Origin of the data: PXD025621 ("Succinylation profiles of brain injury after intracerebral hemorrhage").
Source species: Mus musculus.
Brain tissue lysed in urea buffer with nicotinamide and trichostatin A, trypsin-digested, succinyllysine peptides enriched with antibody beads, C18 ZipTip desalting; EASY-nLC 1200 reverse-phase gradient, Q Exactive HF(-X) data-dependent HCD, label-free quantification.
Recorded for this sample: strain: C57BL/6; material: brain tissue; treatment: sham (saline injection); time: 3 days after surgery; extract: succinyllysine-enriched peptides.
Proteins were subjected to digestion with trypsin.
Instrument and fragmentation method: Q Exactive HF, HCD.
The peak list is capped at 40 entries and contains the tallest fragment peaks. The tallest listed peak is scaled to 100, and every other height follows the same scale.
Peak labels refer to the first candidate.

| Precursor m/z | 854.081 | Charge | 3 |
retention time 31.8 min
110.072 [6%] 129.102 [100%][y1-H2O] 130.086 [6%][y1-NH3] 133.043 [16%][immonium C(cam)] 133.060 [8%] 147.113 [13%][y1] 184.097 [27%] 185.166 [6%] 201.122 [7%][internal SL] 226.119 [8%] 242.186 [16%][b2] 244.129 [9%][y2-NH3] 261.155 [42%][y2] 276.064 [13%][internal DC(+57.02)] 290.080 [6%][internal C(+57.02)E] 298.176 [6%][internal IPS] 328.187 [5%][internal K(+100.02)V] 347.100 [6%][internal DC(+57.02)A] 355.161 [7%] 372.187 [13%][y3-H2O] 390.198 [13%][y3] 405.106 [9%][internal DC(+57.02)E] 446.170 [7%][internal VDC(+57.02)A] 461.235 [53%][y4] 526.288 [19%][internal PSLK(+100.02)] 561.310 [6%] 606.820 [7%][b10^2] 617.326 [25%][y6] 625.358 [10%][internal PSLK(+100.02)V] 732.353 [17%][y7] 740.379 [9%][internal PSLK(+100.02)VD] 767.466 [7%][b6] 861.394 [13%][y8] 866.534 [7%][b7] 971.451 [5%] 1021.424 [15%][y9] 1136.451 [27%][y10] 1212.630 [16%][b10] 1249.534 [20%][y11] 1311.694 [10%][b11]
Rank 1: KIPSLK(+100.02)VDC(+57.02)AVLDC(+57.02)EDGVAENK - 95%
Elemental formula: C107H178N28O40S2
Calculated mass: 2559.2197 Da
Explained intensity: 88%
Cleavages seen: 14 of 21
Protein: Citramalyl-CoA lyase, mitochondrial (Clybl, Q8R4N0)
Organism: Mus musculus
Order taken from the database: K1-I2, P3-K6, D8-A10, G17-V18